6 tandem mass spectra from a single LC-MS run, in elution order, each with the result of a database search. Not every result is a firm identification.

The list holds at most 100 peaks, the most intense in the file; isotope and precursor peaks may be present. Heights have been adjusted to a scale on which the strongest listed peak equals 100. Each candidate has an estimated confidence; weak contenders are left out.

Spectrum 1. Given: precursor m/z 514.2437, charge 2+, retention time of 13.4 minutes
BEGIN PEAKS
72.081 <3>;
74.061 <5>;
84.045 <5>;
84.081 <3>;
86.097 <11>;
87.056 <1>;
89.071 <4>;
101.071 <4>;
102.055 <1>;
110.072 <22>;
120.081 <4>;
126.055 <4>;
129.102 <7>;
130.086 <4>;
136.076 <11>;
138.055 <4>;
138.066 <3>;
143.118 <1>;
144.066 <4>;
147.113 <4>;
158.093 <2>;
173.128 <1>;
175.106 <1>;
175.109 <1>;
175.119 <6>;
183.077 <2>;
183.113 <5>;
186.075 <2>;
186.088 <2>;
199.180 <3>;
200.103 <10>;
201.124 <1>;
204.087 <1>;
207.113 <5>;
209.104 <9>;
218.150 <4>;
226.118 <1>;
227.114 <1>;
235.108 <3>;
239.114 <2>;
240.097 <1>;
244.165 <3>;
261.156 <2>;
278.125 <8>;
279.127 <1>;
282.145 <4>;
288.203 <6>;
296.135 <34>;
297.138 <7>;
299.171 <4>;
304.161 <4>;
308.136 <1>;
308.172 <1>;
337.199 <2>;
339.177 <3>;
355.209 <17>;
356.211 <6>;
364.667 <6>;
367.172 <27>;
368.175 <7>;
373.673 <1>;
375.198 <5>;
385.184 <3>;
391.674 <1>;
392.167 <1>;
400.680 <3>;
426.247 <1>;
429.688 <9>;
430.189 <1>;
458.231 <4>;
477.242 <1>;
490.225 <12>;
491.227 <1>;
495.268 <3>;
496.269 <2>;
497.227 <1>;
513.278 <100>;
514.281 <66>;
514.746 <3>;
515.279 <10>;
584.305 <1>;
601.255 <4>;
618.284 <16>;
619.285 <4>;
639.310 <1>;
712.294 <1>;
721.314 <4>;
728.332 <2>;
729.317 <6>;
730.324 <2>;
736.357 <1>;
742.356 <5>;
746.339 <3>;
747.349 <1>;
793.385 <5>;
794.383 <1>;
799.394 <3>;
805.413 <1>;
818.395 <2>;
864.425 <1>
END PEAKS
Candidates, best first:
- [-17.0265]-QVAQQDAER (confident)
Mass error: -0.2 ppm; Source protein: Prohibitin (NEZAVI_LOCUS5665, A0A9P0H4R4); Position in protein: 187-195
Peaks accounted for:
  72.081 immonium V
  84.045 a1
  101.071 immonium Q
  102.055 immonium E
  158.093 y1-NH3
  175.119 y1
  183.113 a2
  282.145 b3
  299.171 VAQ internal
  304.161 y2
  364.667 y6-H2O++
  373.673 y6++
  375.198 y3
  400.680 y7-NH3++
  490.225 y4
  491.227 y4 iso1
  601.255 y5-NH3
  618.284 y5
  619.285 y5 iso1
  728.332 y6-H2O
  729.317 y6-NH3
  730.324 y6-NH3 iso1
  746.339 y6

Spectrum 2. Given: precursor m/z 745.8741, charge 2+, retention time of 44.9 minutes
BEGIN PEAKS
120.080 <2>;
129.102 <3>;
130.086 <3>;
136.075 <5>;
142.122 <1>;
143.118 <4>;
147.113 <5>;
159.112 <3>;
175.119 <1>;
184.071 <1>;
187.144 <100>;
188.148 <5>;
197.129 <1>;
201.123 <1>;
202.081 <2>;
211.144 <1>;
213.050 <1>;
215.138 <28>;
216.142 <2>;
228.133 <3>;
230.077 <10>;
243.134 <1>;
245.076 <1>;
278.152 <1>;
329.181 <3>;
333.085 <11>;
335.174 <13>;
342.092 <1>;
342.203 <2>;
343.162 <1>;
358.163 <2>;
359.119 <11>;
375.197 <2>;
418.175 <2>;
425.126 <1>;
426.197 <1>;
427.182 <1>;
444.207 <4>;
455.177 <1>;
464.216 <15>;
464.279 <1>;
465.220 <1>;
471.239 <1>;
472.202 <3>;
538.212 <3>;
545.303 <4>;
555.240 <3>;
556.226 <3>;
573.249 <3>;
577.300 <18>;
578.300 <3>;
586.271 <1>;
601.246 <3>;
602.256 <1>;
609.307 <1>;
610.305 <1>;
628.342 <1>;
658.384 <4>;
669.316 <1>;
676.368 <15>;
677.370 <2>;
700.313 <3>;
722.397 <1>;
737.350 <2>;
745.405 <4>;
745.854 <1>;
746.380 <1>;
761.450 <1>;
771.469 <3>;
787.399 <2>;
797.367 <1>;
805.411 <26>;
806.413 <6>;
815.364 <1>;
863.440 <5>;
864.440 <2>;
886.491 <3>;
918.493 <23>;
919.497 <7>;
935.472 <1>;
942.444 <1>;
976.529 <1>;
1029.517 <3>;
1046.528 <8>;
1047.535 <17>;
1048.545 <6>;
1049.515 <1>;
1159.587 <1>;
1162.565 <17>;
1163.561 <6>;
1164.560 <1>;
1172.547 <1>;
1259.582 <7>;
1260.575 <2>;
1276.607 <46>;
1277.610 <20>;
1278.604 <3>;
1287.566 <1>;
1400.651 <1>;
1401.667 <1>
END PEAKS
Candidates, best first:
- TLNDELEVIEGMK (confident)
Mass error: +0.2 ppm; Source protein: Heat shock protein 60 (NEZAVI_LOCUS5599, A0A9P0EHF6); Position in protein: 202-214
Peaks accounted for:
  129.102 y1-H2O
  130.086 y1-NH3
  147.113 y1
  187.144 a2
  188.148 a2 iso1
  197.129 b2-H2O
  202.081 ND-CO internal
  215.138 b2
  216.142 b2 iso1
  228.133 LN internal
  230.077 ND internal
  243.134 EL internal
  245.076 DE internal
  278.152 y2
  329.181 b3
  335.174 y3
  342.203 LEV internal
  343.162 LND internal
  358.163 DEL internal
  359.119 NDE internal
  426.197 b4-H2O
  427.182 b4-NH3
  444.207 b4
  464.216 y4
  465.220 y4 iso1
  472.202 LNDE internal
  555.240 b5-H2O
  556.226 b5-NH3
  573.249 b5
  577.300 y5
  578.300 y5 iso1
  676.368 y6
  677.370 y6 iso1
  787.399 y7-H2O
  797.367 b7-H2O
  805.411 y7
  806.413 y7 iso1
  918.493 y8
  919.497 y8 iso1
  1029.517 y9-H2O
  1047.535 y9
  1048.545 y9 iso1
  1162.565 y10
  1163.561 y10 iso1
  1164.560 y10 iso2
  1259.582 y11-NH3
  1260.575 y11-NH3 iso1
  1276.607 y11
  1277.610 y11 iso1
  1278.604 y11 iso2
Probable co-eluting peptide: C[+57.0215]GDIC[+57.0215]DILGLEAR, charge 2, m/z 746.35; its peaks: y1 175.119, b3 333.085, y3 375.197, y5 545.303, y6 658.384, y7 771.469, y8 886.491, y9 1046.528

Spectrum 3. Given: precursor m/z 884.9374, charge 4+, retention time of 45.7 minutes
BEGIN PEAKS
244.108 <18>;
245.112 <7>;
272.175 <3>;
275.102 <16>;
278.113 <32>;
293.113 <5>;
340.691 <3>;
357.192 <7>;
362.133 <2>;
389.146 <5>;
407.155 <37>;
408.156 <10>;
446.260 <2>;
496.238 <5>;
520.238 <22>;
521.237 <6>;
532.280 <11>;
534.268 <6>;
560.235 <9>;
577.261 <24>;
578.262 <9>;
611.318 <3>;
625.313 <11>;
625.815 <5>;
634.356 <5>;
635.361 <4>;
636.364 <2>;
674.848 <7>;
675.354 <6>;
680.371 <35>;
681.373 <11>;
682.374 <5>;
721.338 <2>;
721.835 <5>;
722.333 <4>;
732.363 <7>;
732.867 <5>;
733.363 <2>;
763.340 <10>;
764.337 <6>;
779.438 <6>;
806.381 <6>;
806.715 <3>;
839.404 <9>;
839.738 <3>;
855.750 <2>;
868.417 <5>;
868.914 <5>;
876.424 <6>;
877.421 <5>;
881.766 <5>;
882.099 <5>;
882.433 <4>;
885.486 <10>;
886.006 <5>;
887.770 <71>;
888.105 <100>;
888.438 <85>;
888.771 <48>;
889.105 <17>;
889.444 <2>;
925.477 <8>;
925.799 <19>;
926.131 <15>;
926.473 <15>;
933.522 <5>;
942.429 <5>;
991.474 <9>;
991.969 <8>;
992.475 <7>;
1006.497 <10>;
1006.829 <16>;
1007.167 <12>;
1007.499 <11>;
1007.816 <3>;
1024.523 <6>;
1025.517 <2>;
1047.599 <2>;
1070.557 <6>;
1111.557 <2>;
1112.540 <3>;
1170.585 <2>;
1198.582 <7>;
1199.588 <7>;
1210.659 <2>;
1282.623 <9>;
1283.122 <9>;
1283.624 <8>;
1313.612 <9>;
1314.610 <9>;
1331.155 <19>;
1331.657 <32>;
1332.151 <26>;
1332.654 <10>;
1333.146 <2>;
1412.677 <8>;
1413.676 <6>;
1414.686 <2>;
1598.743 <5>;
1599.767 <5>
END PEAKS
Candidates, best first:
- [+42.0106]-SYNLGWIPPSHIIGSHHWVDSSGGMVPHEAVK (confident)
Mass error: +3.1 ppm; Source protein: Uncharacterized protein (NEZAVI_LOCUS11863, A0A9P0HK59); Position in protein: 2-33
Peaks accounted for:
  244.108 GW internal
  245.112 GW internal iso1
  275.102 b2-H2O
  278.113 YN internal
  293.113 b2
  340.691 y6++
  357.192 LGW internal
  389.146 b3-H2O
  407.155 b3
  408.156 b3 iso1
  446.260 y4
  520.238 b4
  521.237 b4 iso1
  534.268 PHEAV internal
  560.235 b5-NH3
  577.261 b5
  578.262 b5 iso1
  680.371 y6
  681.373 y6 iso1
  682.374 y6 iso2
  763.340 b6
  764.337 b6 iso1
  779.438 y7
  868.417 y16++
  868.914 y16++ iso1
  876.424 b7
  877.421 b7 iso1
  887.770 y25+++
  888.105 y25+++ iso1
  888.438 y25+++ iso2
  888.771 y25+++ iso3
  925.477 y26+++
  1006.497 y28+++
  1006.829 y28+++ iso1
  1007.167 y28+++ iso2
  1007.499 y28+++ iso3
  1024.523 y10
  1025.517 y10 iso1
  1111.557 y11
  1112.540 b19++
  1198.582 y12
  1199.588 y12 iso1
  1282.623 y24++
  1283.122 y24++ iso1
  1283.624 y24++ iso2
  1313.612 y13
  1314.610 y13 iso1
  1331.155 y25++
  1331.657 y25++ iso1
  1332.151 y25++ iso2
  1332.654 y25++ iso3
  1412.677 y14
  1413.676 y14 iso1
  1414.686 y14 iso2
  1598.743 y15

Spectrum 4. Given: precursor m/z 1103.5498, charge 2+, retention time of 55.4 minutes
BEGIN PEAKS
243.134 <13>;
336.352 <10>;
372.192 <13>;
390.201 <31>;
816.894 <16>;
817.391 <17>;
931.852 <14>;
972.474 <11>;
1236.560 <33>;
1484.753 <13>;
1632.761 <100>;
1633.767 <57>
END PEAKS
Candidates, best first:
- ELFIAPEGIYTGQFLYC[+57.0215]GK (fairly confident)
Mass error: +1.5 ppm; Source protein: Large ribosomal subunit protein uL2 (NEZAVI_LOCUS12199, A0A9P0MQL8); Position in protein: 74-92
Peaks accounted for:
  243.134 b2
  372.192 b3-H2O
  390.201 b3
  816.894 y14++
  817.391 y14++ iso1
  972.474 y8
  1236.560 y10
  1632.761 y14
  1633.767 y14 iso1

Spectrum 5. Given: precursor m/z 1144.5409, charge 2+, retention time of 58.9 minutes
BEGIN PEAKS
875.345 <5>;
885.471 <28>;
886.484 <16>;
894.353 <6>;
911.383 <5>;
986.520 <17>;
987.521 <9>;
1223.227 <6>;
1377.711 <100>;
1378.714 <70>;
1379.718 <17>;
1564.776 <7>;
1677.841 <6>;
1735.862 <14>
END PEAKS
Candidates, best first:
- SSTMFGNWPFFTPSQTSPIR (tentative)
Peaks accounted for:
  885.471 y8
  894.353 b8-NH3
  911.383 b8
  986.520 y9
  987.521 y9 iso1
  1377.711 y12
  1378.714 y12 iso1
  1379.718 y12 iso2
  1677.841 y14

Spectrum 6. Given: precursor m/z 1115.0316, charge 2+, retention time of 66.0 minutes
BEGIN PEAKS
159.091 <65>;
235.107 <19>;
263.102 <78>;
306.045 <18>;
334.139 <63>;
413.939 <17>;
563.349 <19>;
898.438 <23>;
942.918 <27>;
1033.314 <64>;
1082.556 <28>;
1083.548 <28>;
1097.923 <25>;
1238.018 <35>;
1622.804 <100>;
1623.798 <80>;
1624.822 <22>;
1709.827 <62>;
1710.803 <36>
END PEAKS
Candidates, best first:
- DFAWSPTDNILAYWVSESK (fairly confident)
Mass error: +2.7 ppm; Source protein: Eukaryotic translation initiation factor 3 subunit B (NEZAVI_LOCUS9808, A0A9P0MS38); Position in protein: 348-366
Peaks accounted for:
  159.091 immonium W
  235.107 a2
  263.102 b2
  334.139 b3
  898.438 y7
  1082.556 y9
  1622.804 y14
  1623.798 y14 iso1
  1709.827 y15

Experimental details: Organism of origin: Nezara viridula. Conditions of this sample: material: salivary glands; sex and stage: mature female; extract: soluble protein extract, trypsin digest. Cleaved with trypsin. The instrument was Q Exactive Plus.